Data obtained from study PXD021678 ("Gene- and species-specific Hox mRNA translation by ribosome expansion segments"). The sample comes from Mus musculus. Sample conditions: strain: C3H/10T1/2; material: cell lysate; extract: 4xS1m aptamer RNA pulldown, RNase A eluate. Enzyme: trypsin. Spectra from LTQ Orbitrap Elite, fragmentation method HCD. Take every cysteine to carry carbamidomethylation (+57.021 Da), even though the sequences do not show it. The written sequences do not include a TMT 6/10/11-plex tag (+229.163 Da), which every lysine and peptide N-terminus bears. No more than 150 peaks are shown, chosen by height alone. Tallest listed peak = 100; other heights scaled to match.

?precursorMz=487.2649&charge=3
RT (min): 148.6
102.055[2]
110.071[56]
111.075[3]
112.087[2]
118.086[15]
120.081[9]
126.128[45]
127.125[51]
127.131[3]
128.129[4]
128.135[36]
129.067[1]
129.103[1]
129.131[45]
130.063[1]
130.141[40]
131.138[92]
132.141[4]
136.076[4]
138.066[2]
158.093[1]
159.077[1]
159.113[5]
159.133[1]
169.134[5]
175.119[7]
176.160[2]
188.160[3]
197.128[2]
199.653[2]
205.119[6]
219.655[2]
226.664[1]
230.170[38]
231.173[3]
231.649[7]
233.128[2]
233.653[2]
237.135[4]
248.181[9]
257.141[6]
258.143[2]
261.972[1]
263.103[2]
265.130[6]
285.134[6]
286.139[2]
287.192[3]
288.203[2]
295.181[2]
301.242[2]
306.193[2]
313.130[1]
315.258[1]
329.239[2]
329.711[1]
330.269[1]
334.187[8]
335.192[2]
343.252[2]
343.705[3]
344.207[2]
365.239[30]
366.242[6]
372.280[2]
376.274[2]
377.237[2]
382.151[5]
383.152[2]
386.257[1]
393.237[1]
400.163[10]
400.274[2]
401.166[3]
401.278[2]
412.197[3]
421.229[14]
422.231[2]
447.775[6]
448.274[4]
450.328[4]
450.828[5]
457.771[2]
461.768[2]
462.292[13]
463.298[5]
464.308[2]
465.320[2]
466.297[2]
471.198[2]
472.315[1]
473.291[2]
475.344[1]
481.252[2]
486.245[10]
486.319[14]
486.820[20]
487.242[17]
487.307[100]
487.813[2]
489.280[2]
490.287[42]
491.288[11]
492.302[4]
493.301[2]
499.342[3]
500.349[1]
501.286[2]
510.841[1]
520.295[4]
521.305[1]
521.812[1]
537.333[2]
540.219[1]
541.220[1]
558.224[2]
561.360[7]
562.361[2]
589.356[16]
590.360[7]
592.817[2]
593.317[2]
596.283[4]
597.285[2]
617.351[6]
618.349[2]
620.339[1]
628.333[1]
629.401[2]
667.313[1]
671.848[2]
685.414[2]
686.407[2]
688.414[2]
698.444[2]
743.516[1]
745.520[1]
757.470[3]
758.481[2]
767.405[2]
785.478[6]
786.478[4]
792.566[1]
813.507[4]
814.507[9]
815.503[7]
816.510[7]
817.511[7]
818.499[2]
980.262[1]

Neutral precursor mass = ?
With 1.00728 as the proton mass, (m/z − 1.00728) × 3 = 1458.773 Da.

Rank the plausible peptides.
PYVPVHFDASV, near certain, 99%

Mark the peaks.
118.086 = y1; 205.119 = y2; 490.287 = b2; 589.356 = b3; 686.407 = b4; 785.478 = b5; 461.768 = b6^2+; 592.817 = b8^2+; 628.333 = b9^2+; 671.848 = b10^2+; 258.143 = y3-H2O; 462.292 = a2; 561.360 = a3; 334.187 = int(PVH); 400.163 = int(HFD); 471.198 = int(HFDA); 596.283 = int(PVHFD); 110.071 = imm H; 120.081 = imm F; 136.076 = imm Y; 230.170 = intact tag; 126.128 = reporter ion; 127.125 = reporter ion; 127.131 = reporter ion; 128.129 = reporter ion; 128.135 = reporter ion; 129.131 = reporter ion; 130.141 = reporter ion; 131.138 = reporter ion; 111.075 = imm H isotope; 132.141 = reporter ion isotope; 231.173 = intact tag isotope; 335.192 = int(PVH) isotope; 401.166 = int(HFD) isotope; 463.298 = a2 isotope; 491.288 = b2 isotope; 562.361 = a3 isotope; 590.360 = b3 isotope; 593.317 = b8^2+ isotope; 597.285 = int(PVHFD) isotope; 786.478 = b5 isotope

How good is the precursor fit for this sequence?
Error +1.3 ppm vs. calculated m/z 487.2643.

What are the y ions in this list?
y1 and y2.

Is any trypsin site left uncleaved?
The peptide contains none.

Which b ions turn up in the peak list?
b2, b3, b4, b5, b6, b8, b9 and b10.